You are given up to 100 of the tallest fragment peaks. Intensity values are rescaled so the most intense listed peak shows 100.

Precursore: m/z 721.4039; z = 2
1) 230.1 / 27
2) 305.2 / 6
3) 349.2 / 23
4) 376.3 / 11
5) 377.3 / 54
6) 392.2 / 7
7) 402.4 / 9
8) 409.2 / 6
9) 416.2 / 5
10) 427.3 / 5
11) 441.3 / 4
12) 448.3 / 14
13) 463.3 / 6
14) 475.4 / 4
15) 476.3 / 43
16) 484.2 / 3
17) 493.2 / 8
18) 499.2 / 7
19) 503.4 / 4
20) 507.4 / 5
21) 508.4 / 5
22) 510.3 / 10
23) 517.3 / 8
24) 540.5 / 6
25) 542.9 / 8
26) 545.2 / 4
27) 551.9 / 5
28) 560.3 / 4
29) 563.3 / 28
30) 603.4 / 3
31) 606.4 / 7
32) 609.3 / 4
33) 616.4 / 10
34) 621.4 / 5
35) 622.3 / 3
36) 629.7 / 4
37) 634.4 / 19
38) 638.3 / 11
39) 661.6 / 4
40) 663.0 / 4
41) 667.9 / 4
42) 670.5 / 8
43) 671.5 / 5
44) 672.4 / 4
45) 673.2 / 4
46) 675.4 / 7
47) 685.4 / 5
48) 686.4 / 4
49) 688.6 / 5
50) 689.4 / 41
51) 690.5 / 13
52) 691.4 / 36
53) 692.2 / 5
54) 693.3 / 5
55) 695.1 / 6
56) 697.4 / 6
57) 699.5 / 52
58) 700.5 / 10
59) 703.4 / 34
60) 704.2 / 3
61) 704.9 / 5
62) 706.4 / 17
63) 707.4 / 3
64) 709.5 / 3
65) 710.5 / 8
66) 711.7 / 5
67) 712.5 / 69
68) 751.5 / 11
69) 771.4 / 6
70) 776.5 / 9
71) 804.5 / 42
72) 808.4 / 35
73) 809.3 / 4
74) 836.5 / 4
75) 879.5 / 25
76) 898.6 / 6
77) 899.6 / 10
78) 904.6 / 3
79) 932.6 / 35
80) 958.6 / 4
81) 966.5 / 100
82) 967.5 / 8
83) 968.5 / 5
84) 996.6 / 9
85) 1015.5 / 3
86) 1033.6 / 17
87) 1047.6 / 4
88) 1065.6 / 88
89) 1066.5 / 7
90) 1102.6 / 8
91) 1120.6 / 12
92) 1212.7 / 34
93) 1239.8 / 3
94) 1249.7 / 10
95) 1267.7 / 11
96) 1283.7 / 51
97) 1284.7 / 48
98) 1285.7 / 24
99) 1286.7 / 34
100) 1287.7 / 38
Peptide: [TMT6plex]-FVSAGIQTSFR
Assignment confidence: firm, 99%
Elemental formula: C63[13C]4H105N16[15N]O18 | Error: +0.3 ppm | Intensity explained: 54% | Backbone bonds with an ion: 10 of 10 | Taxon: Homo sapiens | Neutral mass: 1440.793 Da
Marked peaks: {"y2-NH3": 305.2, "a1": 349.2, "y6²⁺": 376.3, "b1": 377.3, "y3-NH3": 392.2, "y3": 409.2, "a2": 448.3, "b2": 476.3, "y4-NH3": 493.2, "y4": 510.3, "b3": 563.3, "a4": 606.4, "b4-H2O": 616.4, "y5-NH3": 621.4, "b4": 634.4, "y5": 638.3, "b5": 691.4, "b5 isotope": 692.2, "precursor-H2O²⁺": 712.5, "y6": 751.5, "a6": 776.5, "b6": 804.5, "y7": 808.4, "y7 isotope": 809.3, "y8": 879.5, "a7": 904.6, "b7": 932.6, "y9": 966.5, "y9 isotope": 967.5, "b8": 1033.6, "y10-H2O": 1047.6, "y10": 1065.6, "y10 isotope": 1066.5, "b9-H2O": 1102.6, "b9": 1120.6, "b10-H2O": 1249.7, "b10": 1267.7}

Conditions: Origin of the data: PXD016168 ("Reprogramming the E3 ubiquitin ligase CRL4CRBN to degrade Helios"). Source species: Homo sapiens. Recorded for this sample: run type: fraction series; strain: Jurkat; material: cells; health: T-cell acute lymphoblastic leukemia cell line; time: 4 hours; tmt channels: vehicle (DMSO) x3, ALV1 1 µM, ALV2 1 µM; fraction: 9. Proteins were digested with trypsin. Which instrument and fragmentation? Orbitrap Fusion Lumos and CID. The fragment scans are low resolution (about ±0.5 m/z).